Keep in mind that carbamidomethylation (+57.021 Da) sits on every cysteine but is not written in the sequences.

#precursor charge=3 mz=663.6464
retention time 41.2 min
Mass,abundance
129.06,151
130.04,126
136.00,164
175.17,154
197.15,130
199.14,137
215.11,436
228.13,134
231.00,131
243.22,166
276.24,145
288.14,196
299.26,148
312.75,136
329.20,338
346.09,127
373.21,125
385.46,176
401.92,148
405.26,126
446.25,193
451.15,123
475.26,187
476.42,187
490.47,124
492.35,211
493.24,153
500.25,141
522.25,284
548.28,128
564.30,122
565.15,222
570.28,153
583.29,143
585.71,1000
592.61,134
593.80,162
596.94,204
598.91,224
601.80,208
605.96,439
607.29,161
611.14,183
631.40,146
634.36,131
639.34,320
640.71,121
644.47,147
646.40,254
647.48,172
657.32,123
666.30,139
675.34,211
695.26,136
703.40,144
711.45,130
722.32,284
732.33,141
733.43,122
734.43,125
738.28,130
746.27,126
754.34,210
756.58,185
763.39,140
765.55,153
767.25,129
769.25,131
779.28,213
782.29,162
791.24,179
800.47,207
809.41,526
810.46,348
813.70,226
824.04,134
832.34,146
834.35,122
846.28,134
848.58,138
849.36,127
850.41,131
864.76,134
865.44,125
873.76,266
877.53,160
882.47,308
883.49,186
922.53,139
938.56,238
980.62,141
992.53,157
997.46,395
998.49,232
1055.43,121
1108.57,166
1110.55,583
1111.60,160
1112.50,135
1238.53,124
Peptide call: LEEESYKLDQDFYPGR 0.99
Modifications: none
Chemical formula: C89H129N21O31
Monoisotopic mass: 1987.9163 Da
Error: +0.5 ppm
Share of listed intensity explained: 27%
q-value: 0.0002
Residues the ladder does not order: E4-K7, P14-G15
Marked peaks:
| m/z | ion |
|---|---|
| 136.00 | imm. Y |
| 175.17 | y_1 |
| 215.11 | a_2 |
| 243.22 | b_2 |
| 329.20 | y_3 |
| 475.26 | y_4-17 |
| 492.35 | y_4 |
| 570.28 | b_5-18 |
| 639.34 | y_5 |
| 754.34 | y_6 |
| 809.41 | y_13^2 |
| 882.47 | y_7 |
| 883.49 | y_7+i |
| 938.56 | y_15^2 |
| 992.53 | b_8 |
| 997.46 | y_8 |
| 998.49 | y_8+i |
| 1110.55 | y_9 |
| 1111.60 | y_9+i |

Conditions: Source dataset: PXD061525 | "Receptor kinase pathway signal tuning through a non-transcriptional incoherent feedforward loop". The specimen is from Arabidopsis thaliana. Experimental condition: treatment: CLE45 peptide; material: roots; dose: 20 nM; time: 3 h treatment; extract: anti-GFP immunoprecipitate, gel lane 15-250 kDa. The enzyme used for digestion was trypsin. For these measurements the instrument was Orbitrap Fusion. Fragment tolerance: 0.5 m/z.